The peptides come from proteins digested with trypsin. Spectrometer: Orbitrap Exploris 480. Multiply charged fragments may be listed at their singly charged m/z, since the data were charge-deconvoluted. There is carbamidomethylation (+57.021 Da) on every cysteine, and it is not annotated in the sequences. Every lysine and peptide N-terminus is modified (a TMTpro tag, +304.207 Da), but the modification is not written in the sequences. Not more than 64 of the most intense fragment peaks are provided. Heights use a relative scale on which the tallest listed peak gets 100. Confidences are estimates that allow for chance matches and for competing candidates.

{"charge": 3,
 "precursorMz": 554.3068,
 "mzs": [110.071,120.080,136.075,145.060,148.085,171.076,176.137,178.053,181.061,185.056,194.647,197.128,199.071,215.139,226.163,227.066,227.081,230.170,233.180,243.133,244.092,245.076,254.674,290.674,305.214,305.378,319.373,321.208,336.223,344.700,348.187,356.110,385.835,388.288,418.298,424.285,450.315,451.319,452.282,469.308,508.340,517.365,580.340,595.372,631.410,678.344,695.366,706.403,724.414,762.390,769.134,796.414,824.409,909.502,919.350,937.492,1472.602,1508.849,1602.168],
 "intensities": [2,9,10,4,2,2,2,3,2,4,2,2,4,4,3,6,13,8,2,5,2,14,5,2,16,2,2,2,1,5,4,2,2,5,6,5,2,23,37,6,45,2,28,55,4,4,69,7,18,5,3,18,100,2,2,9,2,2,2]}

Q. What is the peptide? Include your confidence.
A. FQDELESGK, probability 0.99

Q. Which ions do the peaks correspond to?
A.
120.080: imm(F)
145.060: internal SG
215.139: internal EL-CO
226.163: y1²⁺
227.066: internal DE-H2O
243.133: internal EL
244.092: internal QD
245.076: internal DE
254.674: y2²⁺
305.214: whole tag
424.285: a1
451.319: y1
452.282: b1
508.340: y2
580.340: b2
595.372: y3
678.344: b3-NH3
695.366: b3
706.403: y4-H2O
724.414: y4
796.414: a4
824.409: b4
909.502: a5
937.492: b5

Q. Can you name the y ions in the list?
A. y1, y2, y3 and y4.

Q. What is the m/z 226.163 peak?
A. m/z 226.163 represents y1²⁺, namely the last residue (K), charge 2+.

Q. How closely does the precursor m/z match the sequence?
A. The error is +1.2 ppm, given a calculated m/z of 554.3061.